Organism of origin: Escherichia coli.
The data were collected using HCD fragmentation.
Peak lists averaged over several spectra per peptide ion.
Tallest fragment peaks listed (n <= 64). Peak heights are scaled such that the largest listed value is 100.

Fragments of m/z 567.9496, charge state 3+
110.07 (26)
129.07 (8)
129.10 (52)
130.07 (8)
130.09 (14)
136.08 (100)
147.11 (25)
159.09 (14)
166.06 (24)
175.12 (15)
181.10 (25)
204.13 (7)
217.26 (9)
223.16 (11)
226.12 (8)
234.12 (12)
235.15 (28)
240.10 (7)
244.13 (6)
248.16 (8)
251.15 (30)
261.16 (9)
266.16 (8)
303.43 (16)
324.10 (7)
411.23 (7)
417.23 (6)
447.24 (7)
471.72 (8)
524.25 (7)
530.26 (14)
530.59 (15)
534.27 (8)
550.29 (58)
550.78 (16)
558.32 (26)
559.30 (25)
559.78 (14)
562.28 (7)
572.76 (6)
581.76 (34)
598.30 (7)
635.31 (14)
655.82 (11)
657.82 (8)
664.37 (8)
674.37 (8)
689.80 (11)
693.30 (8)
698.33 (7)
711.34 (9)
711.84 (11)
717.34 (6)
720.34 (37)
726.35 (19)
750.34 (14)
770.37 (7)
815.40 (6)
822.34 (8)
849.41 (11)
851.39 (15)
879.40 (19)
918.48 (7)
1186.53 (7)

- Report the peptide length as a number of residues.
  It has 14 residues.

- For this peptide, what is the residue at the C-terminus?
  Lysine (K)

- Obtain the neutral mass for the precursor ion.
  Taking the proton mass 1.00728 off the m/z and then multiplying by 3 gives 1700.827 Da.

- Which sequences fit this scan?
  1. IHHKATYTDTSWNK (secure)

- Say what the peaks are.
  110.07,immonium H
129.10,y1-H2O
130.09,y1-NH3
136.08,immonium Y
147.11,y1
159.09,immonium W
223.16,a2
244.13,y2-NH3
251.15,b2
261.16,y2
417.23,b7-H2O(2+)
447.24,y3
530.26,y13(3+)
530.59,y13(3+) iso1
534.27,y4
562.28,p-NH3(3+)
635.31,y5
657.82,y11(2+)
717.34,y12-H2O(2+)
726.35,y12(2+)
750.34,y6
851.39,y7
1186.53,y10